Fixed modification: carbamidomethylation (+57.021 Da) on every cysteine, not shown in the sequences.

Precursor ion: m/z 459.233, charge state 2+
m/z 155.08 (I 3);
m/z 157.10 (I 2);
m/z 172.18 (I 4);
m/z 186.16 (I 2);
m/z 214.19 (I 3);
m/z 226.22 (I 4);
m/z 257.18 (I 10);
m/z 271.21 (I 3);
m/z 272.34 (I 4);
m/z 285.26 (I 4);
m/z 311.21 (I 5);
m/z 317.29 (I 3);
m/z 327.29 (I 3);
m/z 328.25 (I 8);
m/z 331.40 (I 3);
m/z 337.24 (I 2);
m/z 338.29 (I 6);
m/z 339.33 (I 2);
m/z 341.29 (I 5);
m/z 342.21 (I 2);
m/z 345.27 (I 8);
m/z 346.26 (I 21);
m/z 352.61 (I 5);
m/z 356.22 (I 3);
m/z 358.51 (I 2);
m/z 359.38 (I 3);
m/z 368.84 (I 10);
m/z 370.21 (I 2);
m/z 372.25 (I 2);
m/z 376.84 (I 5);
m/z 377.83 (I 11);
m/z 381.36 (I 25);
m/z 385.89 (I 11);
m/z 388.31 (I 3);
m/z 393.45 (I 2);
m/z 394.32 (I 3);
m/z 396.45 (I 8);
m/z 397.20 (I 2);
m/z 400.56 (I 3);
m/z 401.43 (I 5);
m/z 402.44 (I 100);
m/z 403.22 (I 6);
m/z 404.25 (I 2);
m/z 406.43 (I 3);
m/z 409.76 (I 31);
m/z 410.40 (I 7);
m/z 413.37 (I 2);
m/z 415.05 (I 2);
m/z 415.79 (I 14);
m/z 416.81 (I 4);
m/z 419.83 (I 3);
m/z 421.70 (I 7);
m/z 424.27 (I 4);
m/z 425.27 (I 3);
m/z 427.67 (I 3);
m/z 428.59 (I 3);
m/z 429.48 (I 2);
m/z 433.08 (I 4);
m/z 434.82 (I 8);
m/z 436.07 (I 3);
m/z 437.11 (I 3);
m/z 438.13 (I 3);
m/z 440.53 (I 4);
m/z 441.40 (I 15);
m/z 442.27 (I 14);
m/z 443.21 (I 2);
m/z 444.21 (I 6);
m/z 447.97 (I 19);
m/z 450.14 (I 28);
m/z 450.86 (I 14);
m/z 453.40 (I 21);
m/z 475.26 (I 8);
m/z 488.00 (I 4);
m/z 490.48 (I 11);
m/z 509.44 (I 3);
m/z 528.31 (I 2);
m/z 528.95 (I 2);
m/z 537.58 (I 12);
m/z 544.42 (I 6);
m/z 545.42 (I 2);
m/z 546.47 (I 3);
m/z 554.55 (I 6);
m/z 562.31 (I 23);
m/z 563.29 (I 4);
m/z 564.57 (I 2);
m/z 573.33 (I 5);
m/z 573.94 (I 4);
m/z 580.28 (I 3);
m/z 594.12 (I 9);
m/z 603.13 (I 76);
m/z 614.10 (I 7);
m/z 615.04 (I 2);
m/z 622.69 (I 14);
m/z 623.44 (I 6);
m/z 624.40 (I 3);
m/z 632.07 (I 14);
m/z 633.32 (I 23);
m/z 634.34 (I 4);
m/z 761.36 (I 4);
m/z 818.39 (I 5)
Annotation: y3 +HRY at 475.26, y4 +S at 562.31, y5 +A at 633.32, y7 +GA at 761.36, y7++ at 381.36, y8 +G at 818.39, y8++ at 409.76, b2 +VG at 157.10, b3 +G at 214.19, b4 +A at 285.26, b5 +A at 356.22, b7 +SH at 580.28, b8++ +R at 368.84, a3 at 186.16, a4 at 257.18, parent-H2O++ at 450.14, y4 iso1 at 563.29, y5 iso1 at 634.34
ID: VGGAASHRY
Reliability: confident
Close rivals: none
Mods: none
Chemical formula: C39H60N14O12
Monoisotopic mass: 916.4515 Da
Share of listed intensity explained: 23%
Backbone bonds with an ion: 8 of 8
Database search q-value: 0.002
Protein match: Nicotinate-nucleotide pyrophosphorylase [carboxylating] (QPRT, Q15274)
Precursor neutral mass: 916.451 Da
Residues the ladder does not order: none

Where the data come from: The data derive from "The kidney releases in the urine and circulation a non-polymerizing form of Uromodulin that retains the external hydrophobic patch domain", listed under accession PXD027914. The specimen is from Homo sapiens. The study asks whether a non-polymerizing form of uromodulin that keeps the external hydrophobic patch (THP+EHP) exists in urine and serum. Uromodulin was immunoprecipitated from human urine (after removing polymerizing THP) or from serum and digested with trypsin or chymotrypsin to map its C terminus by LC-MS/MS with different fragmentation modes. Sample details: method: Orbitrap Fusion Lumos, chymotrypsin digest, CID. Protease for the digest: chymotrypsin. Ion dissociation was performed by CID. MS2 resolution: low (0.5 m/z tolerance).